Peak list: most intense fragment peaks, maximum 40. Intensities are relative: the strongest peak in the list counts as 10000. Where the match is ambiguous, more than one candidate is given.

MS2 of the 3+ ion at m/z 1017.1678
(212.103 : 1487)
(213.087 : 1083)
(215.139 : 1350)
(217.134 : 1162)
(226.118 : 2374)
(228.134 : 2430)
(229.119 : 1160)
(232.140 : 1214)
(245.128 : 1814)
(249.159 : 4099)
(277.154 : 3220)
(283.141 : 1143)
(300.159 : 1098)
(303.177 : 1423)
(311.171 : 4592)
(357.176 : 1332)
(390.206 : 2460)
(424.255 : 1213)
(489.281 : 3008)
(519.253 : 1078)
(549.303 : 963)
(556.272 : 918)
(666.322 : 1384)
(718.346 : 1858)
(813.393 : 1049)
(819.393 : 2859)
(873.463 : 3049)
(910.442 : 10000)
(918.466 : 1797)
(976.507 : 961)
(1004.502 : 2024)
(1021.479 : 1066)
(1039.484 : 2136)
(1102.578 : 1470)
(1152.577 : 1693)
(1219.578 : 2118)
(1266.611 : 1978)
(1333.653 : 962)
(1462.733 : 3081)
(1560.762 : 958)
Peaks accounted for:
- 232.140: y2
- 303.177: y3
- 390.206: y4
- 519.253: y5
- 666.322: y6
- 813.393: y7
- 910.442: y8
- 1039.484: y9
- 1152.577: y10
- 1266.611: y11
- 1462.733: y13
- 277.154: b2
- 873.463: b7
- 1004.502: b8
- 1021.479: y9-H2O
- 249.159: a2
- 976.507: a8
- 217.134: int. PF-CO
- 228.134: int. NL
- 245.128: int. PF
- 311.171: int. PVN
- 357.176: int. NLE
- 424.255: int. PVNL
Candidate sequences:
1. LYIAAFH[Carbamidomethyl]MPPSSGSAPVNLEPFFESAGR | speculative

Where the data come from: Proteolysis: trypsin. Note that fragmentation was by HCD.